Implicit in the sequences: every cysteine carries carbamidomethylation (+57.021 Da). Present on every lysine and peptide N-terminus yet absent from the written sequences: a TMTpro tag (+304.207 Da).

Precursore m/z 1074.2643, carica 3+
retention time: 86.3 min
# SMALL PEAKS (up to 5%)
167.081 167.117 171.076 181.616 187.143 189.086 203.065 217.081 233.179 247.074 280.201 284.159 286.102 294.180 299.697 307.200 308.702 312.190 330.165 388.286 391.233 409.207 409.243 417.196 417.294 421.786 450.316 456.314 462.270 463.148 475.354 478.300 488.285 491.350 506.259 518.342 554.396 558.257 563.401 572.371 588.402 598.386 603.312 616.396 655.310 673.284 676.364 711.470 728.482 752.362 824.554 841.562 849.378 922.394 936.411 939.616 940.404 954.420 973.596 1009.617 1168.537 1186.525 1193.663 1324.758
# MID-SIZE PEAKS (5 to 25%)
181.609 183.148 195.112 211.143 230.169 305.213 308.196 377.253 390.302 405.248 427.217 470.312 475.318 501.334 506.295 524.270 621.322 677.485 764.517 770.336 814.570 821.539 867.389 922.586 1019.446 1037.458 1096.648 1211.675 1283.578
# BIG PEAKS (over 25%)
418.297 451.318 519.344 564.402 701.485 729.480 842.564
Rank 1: LTPLLPPPLTDMDSTLDSSTGSLLK (prob. 0.99)
PTMs: only the fixed ones; Molecular formula: C131[13C]14H244N28[15N]4O46S; Theoretical neutral mass: 3219.7809 Da; Error: -3.1 ppm; Matched intensity: 78%; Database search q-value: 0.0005; Protein: Inner nuclear membrane protein Man1 (LEMD3, Q9Y2U8); Location: 364-388; Organism: Homo sapiens
Labelled peaks: [(842.564, "b_5"), (729.480, "b_4"), (519.344, "b_2"), (451.318, "y_1"), (418.297, "b_1"), (564.402, "y_2"), (701.485, "a_4"), (814.570, "a_5"), (621.322, "internal PPPLTD"), (821.539, "y_5"), (390.302, "a_1"), (305.213, "tag ion"), (405.248, "internal LPPP"), (524.270, "internal PPLTD"), (677.485, "y_3"), (922.586, "y_6"), (501.334, "b_2-H2O"), (1211.675, "y_9"), (764.517, "y_4"), (1096.648, "y_8"), (427.217, "internal PLTD"), (195.112, "internal PP"), (211.143, "internal PL"), (308.196, "internal LPP"), (183.148, "internal PL-CO"), (506.295, "internal PPPLT"), (1009.617, "y_7"), (409.243, "internal PPLT"), (655.310, "internal PPLTDM"), (598.386, "b_3-H2O"), (491.350, "a_2"), (312.190, "internal TPL"), (673.284, "internal PLTDMD"), (939.616, "b_6"), (167.117, "internal PP-CO"), (616.396, "b_3"), (247.074, "internal DM"), (588.402, "a_3"), (171.076, "internal ST-H2O"), (463.148, "internal TDMD"), (1324.758, "y_10"), (217.081, "internal TD"), (558.257, "internal PLTDM"), (203.065, "internal DS"), (417.196, "internal DSTL"), (824.554, "b_5-H2O"), (711.470, "b_4-H2O"), (189.086, "internal ST"), (330.165, "internal LTD"), (1193.663, "y_9-H2O"), (294.180, "internal TPL-H2O")]

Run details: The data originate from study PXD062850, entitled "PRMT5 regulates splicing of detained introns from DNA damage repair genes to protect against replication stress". The sample was obtained from Homo sapiens. Urea lysis, reduction and alkylation, chloroform-methanol precipitation, LysC/trypsin digestion, TMT labelling, basic pH reversed-phase fractionation (96 concatenated to 24, 12 analysed), LC-MS/MS on Orbitrap Eclipse. Conditions of this sample: material: Merkel cell carcinoma cells. Enzyme used for proteolysis: trypsin. The instrument in this experiment was Orbitrap Eclipse; ions were fragmented by HCD.